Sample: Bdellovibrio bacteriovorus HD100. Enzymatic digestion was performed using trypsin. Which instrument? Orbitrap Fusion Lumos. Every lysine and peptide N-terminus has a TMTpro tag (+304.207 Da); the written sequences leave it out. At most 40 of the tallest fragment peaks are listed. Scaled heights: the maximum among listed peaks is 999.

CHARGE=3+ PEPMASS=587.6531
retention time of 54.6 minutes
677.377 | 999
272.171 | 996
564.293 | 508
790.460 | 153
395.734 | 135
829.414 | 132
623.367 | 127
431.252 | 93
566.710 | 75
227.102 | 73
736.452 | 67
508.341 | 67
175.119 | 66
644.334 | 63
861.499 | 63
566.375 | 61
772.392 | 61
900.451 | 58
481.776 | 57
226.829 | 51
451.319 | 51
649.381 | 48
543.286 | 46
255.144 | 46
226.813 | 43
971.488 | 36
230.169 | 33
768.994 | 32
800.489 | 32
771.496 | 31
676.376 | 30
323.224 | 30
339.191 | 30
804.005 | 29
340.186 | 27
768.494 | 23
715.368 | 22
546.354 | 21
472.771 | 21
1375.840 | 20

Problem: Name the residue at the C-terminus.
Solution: Arginine [R].

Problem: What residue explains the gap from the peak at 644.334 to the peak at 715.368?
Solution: The gap is 71.034, which matches alanine (A), residue mass 71.037.

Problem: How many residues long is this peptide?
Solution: Residues: 16.

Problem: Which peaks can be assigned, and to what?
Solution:
ion	m/z
y1	175.119
y2	272.171
y5	543.286
y6	644.334
y7	715.368
y8	772.392
y9	829.414
y10	900.451
y11	971.488
b3	564.293
b4	677.377
b5	790.460
b6	861.499
y2-NH3	255.144
b2-H2O	431.252
a4	649.381

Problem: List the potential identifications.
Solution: SGDIIAAGGATGVDPR (high, 99%)

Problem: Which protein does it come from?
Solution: Uncharacterized protein (Bd2530, Q6MK80), residues 262 to 277.

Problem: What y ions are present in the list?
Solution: y1, y2, y5, y6, y7, y8, y9, y10 and y11.